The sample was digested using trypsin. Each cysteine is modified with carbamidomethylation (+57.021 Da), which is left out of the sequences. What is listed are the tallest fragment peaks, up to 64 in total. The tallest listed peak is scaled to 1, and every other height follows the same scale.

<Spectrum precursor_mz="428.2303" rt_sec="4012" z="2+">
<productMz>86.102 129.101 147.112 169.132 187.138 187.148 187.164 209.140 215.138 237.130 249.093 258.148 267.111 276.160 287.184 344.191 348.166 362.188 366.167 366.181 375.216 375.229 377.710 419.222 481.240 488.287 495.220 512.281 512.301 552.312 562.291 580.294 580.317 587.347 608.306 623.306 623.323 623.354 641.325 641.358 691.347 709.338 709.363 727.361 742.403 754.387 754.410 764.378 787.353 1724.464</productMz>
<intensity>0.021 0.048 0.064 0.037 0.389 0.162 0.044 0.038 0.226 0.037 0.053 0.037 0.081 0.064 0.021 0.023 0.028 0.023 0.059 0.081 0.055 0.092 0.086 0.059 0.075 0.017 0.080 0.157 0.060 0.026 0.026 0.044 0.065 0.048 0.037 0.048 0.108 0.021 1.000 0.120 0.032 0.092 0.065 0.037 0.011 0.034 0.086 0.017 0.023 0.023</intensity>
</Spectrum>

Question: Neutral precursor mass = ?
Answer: First m/z − 1.00728, then × 2: 854.446 Da.

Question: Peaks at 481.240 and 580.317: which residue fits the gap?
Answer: The separation is 99.077, consistent with valine (V) at residue mass 99.068.

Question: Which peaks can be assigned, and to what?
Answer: y1-H2O = 129.101, y1 = 147.112, b2 = 215.138, y2-H2O = 258.148, internal-EH = 267.111, y2 = 276.160, y3 = 375.229, y6^2+ = 377.710, prec-H2O^2+ = 419.222, b4 = 481.240, internal-EHVE = 495.220, y4 = 512.281, a5 = 552.312, b5-H2O = 562.291, b5 = 580.317, y5-H2O = 623.306, y5 = 641.325, b6-H2O = 691.347, b6 = 709.363, y6 = 754.410

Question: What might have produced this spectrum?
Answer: TLEHVEK - 99%

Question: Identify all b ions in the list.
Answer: b2, b4, b5 and b6.

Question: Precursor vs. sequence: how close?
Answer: Calculated m/z: 428.2322; error: -4.4 ppm.

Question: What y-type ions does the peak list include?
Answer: y1, y2, y3, y4, y5 and y6.

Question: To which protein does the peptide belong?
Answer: Carboxynorspermidine/carboxyspermidine decarboxylase (lysA_2, A0A377RNS3, Helicobacter pylori), residues 201 to 207 (shared; other genes: 2).